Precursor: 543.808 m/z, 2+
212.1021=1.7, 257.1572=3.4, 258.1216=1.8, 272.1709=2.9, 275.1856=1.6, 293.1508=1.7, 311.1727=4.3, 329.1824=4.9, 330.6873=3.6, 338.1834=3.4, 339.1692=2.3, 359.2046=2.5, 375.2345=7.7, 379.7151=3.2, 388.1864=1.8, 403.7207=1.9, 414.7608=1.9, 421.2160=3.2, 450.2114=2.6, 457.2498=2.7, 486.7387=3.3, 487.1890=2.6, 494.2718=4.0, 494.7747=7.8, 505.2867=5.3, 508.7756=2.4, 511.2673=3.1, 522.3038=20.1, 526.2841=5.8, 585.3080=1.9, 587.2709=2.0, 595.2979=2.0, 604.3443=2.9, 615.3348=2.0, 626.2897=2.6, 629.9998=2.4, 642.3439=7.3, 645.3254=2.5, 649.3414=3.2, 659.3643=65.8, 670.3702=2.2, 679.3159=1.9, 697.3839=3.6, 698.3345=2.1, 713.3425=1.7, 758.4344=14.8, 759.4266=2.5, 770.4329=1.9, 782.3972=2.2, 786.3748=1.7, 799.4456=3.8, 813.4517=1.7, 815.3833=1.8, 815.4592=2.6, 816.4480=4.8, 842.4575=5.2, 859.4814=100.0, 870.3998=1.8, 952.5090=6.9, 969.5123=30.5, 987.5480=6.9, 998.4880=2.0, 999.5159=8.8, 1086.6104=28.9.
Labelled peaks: 375.2345 = y3 | 522.3038 = y4 | 659.3643 = y5 | 758.4344 = y6 | 379.7151 = y6^2 | 859.4814 = y7 | 987.5480 = y8 | 494.2718 = y8^2 | 329.1824 = b3 | 257.1572 = y2-NH3 | 642.3439 = y5-NH3 | 842.4575 = y7-NH3 | 311.1727 = b3-H2O | 1086.6104 = p | 338.1834 = TVH internal
Proposed sequence: VQTVHFTVR
Confidence in the match: 0.99
Mods: none | Formula: C49H79N15O13 | Theoretical neutral mass: 1085.5982 Da | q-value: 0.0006 | Source protein: BTB/POZ domain-containing protein KCTD21 (KCTD21, Q4G0X4) | Residues whose order the peaks leave open: T7-R9

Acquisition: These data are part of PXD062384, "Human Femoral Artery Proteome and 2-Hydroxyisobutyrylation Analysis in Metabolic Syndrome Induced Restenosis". The sample was taken from Homo sapiens. Proteolysis: trypsin. The spectra were recorded on timsTOF Pro. Where isotope peaks gave a fragment's charge, it was converted to its singly charged m/z.